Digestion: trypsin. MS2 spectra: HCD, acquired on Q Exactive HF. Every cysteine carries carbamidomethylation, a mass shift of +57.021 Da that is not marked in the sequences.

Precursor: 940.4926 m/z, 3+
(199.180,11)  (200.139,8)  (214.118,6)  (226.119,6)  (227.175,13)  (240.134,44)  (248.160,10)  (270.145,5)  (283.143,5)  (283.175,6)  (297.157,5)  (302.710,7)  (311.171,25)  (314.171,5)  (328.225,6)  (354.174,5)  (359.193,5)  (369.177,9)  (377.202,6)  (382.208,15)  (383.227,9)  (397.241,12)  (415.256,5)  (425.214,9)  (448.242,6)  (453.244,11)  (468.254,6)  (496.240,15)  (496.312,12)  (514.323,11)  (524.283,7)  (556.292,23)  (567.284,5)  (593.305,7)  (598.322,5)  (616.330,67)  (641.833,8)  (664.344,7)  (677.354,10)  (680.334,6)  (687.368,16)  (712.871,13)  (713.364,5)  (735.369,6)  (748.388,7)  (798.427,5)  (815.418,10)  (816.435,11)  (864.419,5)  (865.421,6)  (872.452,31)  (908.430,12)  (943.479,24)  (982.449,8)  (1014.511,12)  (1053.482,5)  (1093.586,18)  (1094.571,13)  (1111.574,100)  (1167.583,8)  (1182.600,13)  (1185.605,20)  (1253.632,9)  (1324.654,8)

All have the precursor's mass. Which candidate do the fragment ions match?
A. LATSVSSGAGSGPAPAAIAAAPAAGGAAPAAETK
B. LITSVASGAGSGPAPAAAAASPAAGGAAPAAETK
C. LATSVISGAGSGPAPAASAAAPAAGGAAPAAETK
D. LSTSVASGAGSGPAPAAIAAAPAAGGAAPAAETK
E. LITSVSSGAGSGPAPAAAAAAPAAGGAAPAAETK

Chosen: E (LITSVSSGAGSGPAPAAAAAAPAAGGAAPAAETK). Ion matches (b and y): 13 for A, 15 for B, 13 for C, 13 for D and 19 for E.

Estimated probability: 99%
Fragment matches:
| m/z | ion |
|---|---|
| 1111.57 | y13+ |
| 616.33 | y6+ |
| 240.13 | internal APA |
| 872.45 | y10+ |
| 311.17 | internal APAA |
| 943.48 | y11+ |
| 556.29 | y13++ |
| 1185.61 | b14+ |
| 687.37 | y7+ |
| 382.21 | internal PAAAA |
| 1182.60 | y14+ |
| 227.18 | b2+ |
| 397.24 | b4-H2O+ |
| 496.31 | b5-H2O+ |
| 1014.51 | y12+ |
| 199.18 | a2+ |
| 514.32 | b5+ |
| 816.44 | b9+ |
| 453.24 | internal PAAAAA |
| 815.42 | y9+ |
| 248.16 | y2+ |
| 1253.63 | y15+ |
| 425.21 | internal PAAGGA |
| 369.18 | internal PAAE |
| 1167.58 | b14-H2O+ |
| 214.12 | internal AAA |
| 448.24 | y4+ |
| 328.23 | b3+ |
| 377.20 | y3+ |
| 226.12 | internal GPA |
| 415.26 | b4+ |
| 297.16 | internal PAAG |
| 354.17 | internal PAAGG |
| 798.43 | b9-H2O+ |
| 359.19 | y3-H2O+ |
| 598.32 | y6-H2O+ |